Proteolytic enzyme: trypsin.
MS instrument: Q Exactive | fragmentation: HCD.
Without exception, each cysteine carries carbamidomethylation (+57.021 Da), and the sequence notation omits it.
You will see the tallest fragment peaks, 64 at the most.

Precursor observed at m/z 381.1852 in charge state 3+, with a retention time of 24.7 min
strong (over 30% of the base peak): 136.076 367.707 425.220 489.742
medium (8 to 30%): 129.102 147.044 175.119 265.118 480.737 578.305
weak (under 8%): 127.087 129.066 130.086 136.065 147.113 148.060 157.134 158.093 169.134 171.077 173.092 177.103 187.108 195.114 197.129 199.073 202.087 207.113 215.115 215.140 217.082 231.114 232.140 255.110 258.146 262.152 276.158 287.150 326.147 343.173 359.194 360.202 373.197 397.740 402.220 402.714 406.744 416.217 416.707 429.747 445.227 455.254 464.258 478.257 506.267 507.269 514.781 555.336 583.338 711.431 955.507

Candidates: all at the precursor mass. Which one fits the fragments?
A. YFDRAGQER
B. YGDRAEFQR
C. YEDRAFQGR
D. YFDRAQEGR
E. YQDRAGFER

Best fit: C
Matched b and y ions: 2 for A, 2 for B, 8 for C, 3 for D and 2 for E.

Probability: 0.99
Peaks accounted for: 136.076: imm(Y) | 158.093: y1-NH3 | 175.119: y1 | 215.115: y2-NH3 | 232.140: y2 | 265.118: a2 | 343.173: y3-NH3 | 359.194: y6-NH3++ | 360.202: y3 | 367.707: y6++ | 416.217: y7-H2O++ | 416.707: y7-NH3++ | 425.220: y7++ | 480.737: y8-H2O++ | 489.742: y8++ | 507.269: y4 | 578.305: y5